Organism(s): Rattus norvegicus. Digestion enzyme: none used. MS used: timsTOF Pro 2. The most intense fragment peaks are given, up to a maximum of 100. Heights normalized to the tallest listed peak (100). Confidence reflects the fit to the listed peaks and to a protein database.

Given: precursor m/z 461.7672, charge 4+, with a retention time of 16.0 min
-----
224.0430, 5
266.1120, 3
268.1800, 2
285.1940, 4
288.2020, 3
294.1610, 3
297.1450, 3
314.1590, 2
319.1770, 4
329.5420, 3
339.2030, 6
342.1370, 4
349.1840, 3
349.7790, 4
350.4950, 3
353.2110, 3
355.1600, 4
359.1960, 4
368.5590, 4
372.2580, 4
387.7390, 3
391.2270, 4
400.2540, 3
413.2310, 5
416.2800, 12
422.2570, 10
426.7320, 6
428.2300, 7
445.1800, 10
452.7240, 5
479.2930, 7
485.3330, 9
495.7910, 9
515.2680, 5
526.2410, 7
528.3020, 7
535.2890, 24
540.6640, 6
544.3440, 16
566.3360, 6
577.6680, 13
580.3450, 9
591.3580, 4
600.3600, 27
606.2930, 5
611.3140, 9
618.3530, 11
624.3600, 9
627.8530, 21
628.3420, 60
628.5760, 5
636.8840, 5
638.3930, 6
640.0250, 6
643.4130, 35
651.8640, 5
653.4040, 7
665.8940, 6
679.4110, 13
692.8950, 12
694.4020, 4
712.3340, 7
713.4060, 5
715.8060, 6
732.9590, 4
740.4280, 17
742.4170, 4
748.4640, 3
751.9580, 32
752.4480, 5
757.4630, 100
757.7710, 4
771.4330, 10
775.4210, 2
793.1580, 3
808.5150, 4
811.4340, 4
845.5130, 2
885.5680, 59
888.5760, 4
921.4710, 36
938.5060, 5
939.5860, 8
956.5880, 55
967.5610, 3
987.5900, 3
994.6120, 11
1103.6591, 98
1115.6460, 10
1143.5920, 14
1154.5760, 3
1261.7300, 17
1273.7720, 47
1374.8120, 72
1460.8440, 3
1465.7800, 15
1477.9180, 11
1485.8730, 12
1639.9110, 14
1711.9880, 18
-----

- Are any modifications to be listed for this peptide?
  Reportable modification: yes; acetylation on the N-terminus.

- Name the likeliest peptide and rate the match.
  #1 (ac)-ADIKTGIFAKNVQKRL [very strong]

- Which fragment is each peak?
  288.2020	y2
544.3440	y4
643.4130	y5
757.4630	y6
885.5680	y7
956.5880	y8
1103.6591	y9
368.5590	y9+++
1273.7720	y11
1374.8120	y12
751.9580	y13++
808.5150	y14++
577.6680	y15+++
628.3420	b6
740.4280	y6-NH3
939.5860	y8-NH3
600.3600	y10-NH3++
679.4110	y12-NH3++
1485.8730	y13-NH3
611.3140	b6-NH3
535.2890	b10-H2O++
314.1590	a3
400.2540	int. IKTG
752.4480	y13++ iso1

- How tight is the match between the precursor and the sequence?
  Compared with the calculated m/z (461.7743), the error amounts to -15.3 ppm.

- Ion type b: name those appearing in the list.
  b6.

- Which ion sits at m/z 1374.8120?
  At m/z 1374.8120: y12, corresponding to the last 12 residues (TGIFAKNVQKRL), charge 1+.